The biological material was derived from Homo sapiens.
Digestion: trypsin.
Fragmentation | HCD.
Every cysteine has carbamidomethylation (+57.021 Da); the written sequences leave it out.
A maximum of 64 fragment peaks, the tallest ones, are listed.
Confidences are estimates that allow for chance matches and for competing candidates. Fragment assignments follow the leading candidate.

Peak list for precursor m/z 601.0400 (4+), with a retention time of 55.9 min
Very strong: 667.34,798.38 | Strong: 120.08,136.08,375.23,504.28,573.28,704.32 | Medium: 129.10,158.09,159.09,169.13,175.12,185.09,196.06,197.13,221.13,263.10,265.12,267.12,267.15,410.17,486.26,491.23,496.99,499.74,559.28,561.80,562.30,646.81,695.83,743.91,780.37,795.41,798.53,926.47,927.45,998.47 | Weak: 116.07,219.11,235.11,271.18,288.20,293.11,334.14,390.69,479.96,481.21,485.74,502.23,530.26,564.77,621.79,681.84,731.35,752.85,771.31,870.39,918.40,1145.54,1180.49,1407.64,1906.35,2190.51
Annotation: 175.12 y(1), 288.20 y(2), 375.23 y(3), 504.28 y(4), 667.34 y(5), 798.38 y(6), 780.37 b(6), 390.69 b(6)++, 927.45 b(7), 998.47 b(8), 499.74 b(8)++, 1145.54 b(9), 573.28 b(9)++, 646.81 b(10)++, 1407.64 b(11), 704.32 b(11)++, 752.85 b(12)++, 502.23 b(12)+++, 158.09 y(1)-NH3, 271.18 y(2)-NH3, 486.26 y(4)-H2O, 491.23 b(8)-NH3++, 564.77 b(9)-NH3++, 169.13 internal PV-CO, 197.13 internal PV, 219.11 internal FA, 235.11 internal DF-CO, 263.10 internal DF, 265.12 internal YE-CO, 293.11 internal YE, 334.14 internal DFA, 410.17 internal FFD, 481.21 internal DFAF, 120.08 Imm-F, 136.08 Imm-Y, 159.09 Imm-W
Putative peptide: KVNWHDFAFFDPVMYESLR (confident)
PTMs: none | Formula: C114H157N27O29S | Error: -2.2 ppm | Backbone bonds with an ion: 13 of 18 | Precursor neutral mass: 2400.131 Da | Stretches of unproven order: K1-D6